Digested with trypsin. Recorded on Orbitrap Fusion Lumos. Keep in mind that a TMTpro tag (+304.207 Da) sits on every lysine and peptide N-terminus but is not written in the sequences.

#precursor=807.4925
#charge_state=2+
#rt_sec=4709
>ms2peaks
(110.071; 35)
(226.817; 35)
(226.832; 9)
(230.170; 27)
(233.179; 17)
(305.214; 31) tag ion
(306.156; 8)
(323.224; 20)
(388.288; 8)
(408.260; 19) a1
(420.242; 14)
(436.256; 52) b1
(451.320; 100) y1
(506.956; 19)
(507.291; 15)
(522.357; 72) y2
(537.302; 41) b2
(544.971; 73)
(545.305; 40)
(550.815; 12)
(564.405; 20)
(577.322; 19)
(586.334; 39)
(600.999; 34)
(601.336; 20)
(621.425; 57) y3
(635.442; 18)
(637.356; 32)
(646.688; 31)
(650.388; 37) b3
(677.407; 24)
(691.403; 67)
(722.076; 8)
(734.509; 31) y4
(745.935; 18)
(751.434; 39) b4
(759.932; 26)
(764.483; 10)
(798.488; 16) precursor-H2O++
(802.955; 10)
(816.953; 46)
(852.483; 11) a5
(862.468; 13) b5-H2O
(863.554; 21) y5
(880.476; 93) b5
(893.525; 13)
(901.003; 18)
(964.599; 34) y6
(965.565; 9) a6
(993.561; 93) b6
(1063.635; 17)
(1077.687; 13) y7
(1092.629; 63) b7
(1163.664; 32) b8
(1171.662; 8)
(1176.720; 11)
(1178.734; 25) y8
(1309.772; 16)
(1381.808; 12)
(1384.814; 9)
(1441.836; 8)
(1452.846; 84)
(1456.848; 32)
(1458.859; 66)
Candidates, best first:
1) MTLTEIVAK | high
Elemental formula: C60[13C]14H130N12[15N]4O20S
Calculated monoisotopic mass: 1612.9719 Da
Cleavages seen: 8 of 8
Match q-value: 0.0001
Stretches of unproven order: none